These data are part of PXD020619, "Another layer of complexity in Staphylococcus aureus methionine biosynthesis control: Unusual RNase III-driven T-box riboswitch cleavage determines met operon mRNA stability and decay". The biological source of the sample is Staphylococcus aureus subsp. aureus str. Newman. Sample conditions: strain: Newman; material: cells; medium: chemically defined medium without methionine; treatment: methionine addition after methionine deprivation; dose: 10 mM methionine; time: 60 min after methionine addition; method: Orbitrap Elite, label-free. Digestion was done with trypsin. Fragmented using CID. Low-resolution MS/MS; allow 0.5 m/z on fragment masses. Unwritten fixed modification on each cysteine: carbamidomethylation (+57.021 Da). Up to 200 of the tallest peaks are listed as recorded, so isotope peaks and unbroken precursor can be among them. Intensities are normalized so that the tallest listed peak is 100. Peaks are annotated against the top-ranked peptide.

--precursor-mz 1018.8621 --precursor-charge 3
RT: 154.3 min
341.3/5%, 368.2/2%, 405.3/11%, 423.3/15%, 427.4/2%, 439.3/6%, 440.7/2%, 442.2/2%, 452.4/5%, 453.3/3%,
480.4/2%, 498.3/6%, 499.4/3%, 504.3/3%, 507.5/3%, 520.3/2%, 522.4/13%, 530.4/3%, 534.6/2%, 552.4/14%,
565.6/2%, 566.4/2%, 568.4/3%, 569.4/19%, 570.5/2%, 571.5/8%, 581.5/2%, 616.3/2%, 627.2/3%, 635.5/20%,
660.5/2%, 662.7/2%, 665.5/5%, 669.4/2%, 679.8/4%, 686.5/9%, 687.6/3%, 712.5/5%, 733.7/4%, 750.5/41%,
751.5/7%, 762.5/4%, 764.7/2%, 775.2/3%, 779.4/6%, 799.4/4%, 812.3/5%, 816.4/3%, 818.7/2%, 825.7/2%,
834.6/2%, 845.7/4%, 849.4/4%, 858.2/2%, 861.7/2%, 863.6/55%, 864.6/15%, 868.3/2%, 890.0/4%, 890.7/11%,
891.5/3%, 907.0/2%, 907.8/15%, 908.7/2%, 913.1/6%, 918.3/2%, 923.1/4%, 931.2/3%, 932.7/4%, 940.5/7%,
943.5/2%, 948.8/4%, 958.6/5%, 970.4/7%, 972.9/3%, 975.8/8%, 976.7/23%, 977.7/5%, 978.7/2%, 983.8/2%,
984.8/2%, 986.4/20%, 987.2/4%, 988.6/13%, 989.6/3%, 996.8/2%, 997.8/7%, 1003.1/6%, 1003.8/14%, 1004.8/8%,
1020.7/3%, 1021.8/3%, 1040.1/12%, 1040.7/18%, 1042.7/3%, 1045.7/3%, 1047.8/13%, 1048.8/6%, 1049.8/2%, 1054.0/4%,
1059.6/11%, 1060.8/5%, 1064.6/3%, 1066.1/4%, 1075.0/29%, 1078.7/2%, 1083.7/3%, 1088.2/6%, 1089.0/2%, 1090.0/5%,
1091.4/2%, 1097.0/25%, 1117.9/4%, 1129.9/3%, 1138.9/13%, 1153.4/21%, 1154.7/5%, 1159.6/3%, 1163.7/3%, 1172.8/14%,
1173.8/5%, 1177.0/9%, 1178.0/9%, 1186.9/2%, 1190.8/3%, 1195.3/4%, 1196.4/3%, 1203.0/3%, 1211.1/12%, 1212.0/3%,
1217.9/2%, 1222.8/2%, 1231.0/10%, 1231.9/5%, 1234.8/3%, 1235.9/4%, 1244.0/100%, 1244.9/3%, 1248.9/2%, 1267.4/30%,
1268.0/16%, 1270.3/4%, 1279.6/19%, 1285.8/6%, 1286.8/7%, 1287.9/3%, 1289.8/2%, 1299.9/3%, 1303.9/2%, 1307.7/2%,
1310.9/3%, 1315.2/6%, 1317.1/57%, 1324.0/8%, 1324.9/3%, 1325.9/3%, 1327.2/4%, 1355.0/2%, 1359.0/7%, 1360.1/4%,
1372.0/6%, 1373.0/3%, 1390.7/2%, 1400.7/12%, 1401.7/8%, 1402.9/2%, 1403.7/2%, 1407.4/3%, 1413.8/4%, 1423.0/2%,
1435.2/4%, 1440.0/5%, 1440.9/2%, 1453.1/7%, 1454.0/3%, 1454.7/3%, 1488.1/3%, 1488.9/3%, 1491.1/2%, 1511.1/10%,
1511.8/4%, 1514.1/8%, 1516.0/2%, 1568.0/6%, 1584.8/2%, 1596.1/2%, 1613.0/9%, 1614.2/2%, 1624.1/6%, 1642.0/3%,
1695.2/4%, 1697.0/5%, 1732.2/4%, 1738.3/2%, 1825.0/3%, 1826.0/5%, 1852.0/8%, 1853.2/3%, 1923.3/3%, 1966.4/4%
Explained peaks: 405.3 y3-H2O, 423.3 y3, 427.4 b4, 480.4 b5-H2O, 498.3 b5, 499.4 b5 isotope, 522.4 y4, 552.4 b6-NH3, 569.4 b6, 570.5 b6 isotope, 635.5 y5, 750.5 y6, 751.5 y6 isotope, 762.5 b8-NH3, 863.6 y7, 864.6 y7 isotope, 890.7 b9-NH3, 891.5 b9-NH3 isotope, 907.8 b9, 908.7 b9 isotope, 976.7 y8, 977.7 y8 isotope, 1040.1 b20++, 1047.8 y9, 1048.8 y9 isotope, 1075.0 y19++, 1097.0 b21++, 1138.9 y20++, 1153.4 b22++, 1211.1 b23++, 1231.0 b12, 1231.9 b12 isotope, 1244.0 y22++, 1267.4 b24++, 1279.6 y23++, 1317.1 b25++, 1407.4 y26++, 1825.0 y16
Possible identities:
1. LQANAAPIQLPIGAEDEFEAIIDLVEM[Oxidation]K (prob. 0.99)
Modifications: oxidation on M27; Share of listed intensity explained: 48%; Bonds covered: 14 of 27; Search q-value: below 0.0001; Protein's organism: Staphylococcus aureus; Residues whose order the peaks leave open: L1-Q2, A3-N4, P7-I8, L10-I12, G13-E19, E26-K28